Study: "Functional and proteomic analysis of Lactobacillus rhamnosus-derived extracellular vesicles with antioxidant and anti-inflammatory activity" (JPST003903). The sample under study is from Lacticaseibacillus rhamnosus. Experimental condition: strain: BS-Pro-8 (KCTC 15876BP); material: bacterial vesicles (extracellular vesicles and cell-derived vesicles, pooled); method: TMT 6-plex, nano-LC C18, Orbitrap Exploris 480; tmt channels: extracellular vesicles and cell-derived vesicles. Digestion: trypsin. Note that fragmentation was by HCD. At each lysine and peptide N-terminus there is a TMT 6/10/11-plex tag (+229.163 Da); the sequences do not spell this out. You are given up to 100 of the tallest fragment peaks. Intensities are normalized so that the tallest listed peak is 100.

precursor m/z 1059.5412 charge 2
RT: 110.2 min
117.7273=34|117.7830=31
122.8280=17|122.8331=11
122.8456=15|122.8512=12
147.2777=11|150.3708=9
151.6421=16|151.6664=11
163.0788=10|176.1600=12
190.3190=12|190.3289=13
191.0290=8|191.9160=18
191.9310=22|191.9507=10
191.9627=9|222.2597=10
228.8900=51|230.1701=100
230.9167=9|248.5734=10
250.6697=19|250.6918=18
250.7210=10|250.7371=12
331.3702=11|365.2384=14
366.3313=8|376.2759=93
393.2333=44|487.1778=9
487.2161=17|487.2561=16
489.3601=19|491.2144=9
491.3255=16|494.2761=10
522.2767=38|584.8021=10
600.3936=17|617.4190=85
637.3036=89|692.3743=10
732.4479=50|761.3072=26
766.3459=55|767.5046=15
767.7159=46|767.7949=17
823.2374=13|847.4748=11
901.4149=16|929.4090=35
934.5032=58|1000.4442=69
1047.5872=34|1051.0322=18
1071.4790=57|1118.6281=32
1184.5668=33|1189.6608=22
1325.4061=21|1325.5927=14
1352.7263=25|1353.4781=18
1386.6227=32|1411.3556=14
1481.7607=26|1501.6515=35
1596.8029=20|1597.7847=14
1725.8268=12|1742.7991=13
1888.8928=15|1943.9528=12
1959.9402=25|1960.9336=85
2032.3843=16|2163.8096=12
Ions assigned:
- y1, 376.2759
- y2, 489.3601
- y3, 617.4190
- y4, 732.4479
- y5, 847.4748
- y6, 934.5032
- y7, 1047.5872
- y8, 1118.6281
- y9, 1189.6608
- y10, 1352.7263
- y11, 1481.7607
- y12, 1596.8029
- y13, 1725.8268
- b1, 393.2333
- b2, 522.2767
- b3, 637.3036
- b4, 766.3459
- b5, 929.4090
- b6, 1000.4442
- b7, 1071.4790
- b8, 1184.5668
- b10, 1386.6227
- b11, 1501.6515
- b13, 1742.7991
- y3-NH3, 600.3936
- a1, 365.2384
- a2, 494.2761
- a5, 901.4149
- precursor-NH3++, 1051.0322
- tag ion, 230.1701
Candidate peptides: {"YEDEYAALSDDQLK": "99%"}
Modifications: only the fixed ones
Chemical formula: C88[13C]8H146N18[15N]2O33
Mass error: +5.1 ppm
Explained intensity: 57%
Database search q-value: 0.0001
Taxon: Lacticaseibacillus rhamnosus
Order not fixed by the main ion series: none